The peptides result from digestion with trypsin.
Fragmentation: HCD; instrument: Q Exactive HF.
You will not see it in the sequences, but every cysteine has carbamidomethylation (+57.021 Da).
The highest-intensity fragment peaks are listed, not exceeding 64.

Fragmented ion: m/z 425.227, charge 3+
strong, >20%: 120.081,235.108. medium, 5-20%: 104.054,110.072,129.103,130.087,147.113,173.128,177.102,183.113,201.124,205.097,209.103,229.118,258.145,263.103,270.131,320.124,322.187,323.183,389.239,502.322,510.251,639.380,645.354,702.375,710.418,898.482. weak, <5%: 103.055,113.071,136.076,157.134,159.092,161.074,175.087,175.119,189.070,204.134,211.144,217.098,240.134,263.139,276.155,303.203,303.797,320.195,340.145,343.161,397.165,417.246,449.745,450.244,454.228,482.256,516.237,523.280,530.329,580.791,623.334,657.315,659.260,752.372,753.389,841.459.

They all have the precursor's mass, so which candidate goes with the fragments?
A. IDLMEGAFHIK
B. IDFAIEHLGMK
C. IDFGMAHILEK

Best fit: C
Series b and y, matched ions: 4 for A, 6 for B and 13 for C.

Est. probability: 0.99
Fragment annotation: 120.08 [imm F] | 235.11 [int(DF-CO)] | 147.11 [y1] | 129.10 [y1-H2O] | 898.48 [y8] | 320.12 [int(DFG)] | 710.42 [y6] | 201.12 [a2] | 130.09 [y1-NH3] | 110.07 [imm H] | 263.10 [int(DF)] | 104.05 [imm M] | 639.38 [y5] | 205.10 [int(FG)] | 258.15 [y2-H2O] | 322.19 [int(AHI)] | 389.24 [y3] | 177.10 [int(FG-CO)] | 229.12 [b2] | 209.10 [int(AH)] | 502.32 [y4] | 276.16 [y2] | 397.17 [int(GMAH)] | 450.24 [y8²⁺ iso1] | 449.75 [y8²⁺] | 841.46 [y7] | 523.28 [y9²⁺] | 340.15 [int(MAH)] | 161.07 [int(GM-CO)] | 320.20 [y5²⁺] | 580.79 [y10²⁺] | 189.07 [int(GM)]